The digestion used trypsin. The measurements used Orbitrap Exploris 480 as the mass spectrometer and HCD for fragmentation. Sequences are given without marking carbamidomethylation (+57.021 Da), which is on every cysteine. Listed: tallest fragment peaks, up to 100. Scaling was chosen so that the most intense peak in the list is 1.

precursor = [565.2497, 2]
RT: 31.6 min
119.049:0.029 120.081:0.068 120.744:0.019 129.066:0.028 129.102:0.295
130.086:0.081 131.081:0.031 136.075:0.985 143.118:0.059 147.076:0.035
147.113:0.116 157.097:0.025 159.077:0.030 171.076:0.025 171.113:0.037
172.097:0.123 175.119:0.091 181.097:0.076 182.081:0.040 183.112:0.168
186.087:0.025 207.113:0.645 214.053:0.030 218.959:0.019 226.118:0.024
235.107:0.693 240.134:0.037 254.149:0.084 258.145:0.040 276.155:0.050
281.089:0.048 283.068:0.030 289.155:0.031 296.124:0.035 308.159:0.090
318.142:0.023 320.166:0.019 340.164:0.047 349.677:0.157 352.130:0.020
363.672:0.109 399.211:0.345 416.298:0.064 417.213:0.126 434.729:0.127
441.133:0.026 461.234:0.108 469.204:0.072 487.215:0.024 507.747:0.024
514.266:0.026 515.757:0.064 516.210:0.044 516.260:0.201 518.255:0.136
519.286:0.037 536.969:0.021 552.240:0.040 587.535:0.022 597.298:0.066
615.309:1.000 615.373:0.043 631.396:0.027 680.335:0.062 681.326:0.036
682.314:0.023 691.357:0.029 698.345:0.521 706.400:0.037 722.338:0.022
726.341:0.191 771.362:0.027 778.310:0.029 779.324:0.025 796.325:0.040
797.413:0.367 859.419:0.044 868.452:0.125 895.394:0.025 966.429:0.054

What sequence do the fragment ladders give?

At charge 2+, a precursor m/z of 565.2497 gives a neutral mass of 1128.485 Da.

y ladder, read from the C-terminal end, beginning with water plus a proton (19.018):
y1 147.113: +128.095 = K
y2 276.155: +129.042 = E
y4 461.234: +185.079 = possibly A + N, or G + Q
y5 518.255: +57.021 = G
y6 615.309: +97.054 = P
y7 796.325: +181.016 = T(+79.97)
y8 895.394: +99.069 = V
y9 966.429: +71.035 = A
The gap from the last y ion to the whole peptide (MH+) is 163.06, which corresponds to Y

What the steps support is YAVT(ph)PG[185.079 Da]EK; they leave the rest open.

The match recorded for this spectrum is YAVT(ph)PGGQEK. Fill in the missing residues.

185.079 Da is GQ, whose residues add up to 185.080.
The whole peptide comes to 1128.485 Da, against 1128.485 measured.

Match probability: 99%
Ion assignments:
ion	m/z
y1	147.113
y2	276.155
y4	461.234
y5	518.255
y6	615.309
y6²⁺	308.159
y7	796.325
y8	895.394
y9	966.429
b2	235.107
y1-H2O	129.102
y1-NH3	130.086
y2-H2O	258.145
y6-H2O	597.298
y7-H3PO4	698.345
y7-H2O	778.310
y7-H3PO4²⁺	349.677
y8-H3PO4	797.413
y8-H3PO4²⁺	399.211
y9-H3PO4	868.452
y9-H3PO4²⁺	434.729
b4-H3PO4	417.213
b5-H3PO4	514.266
a2	207.113
parent-H3PO4²⁺	516.260
AV-CO internal	143.118
AV internal	171.113
GQ internal	186.087
VT(ph) internal	281.089
PGGQ internal	340.164
PGGQE internal	469.204
Y immonium	136.075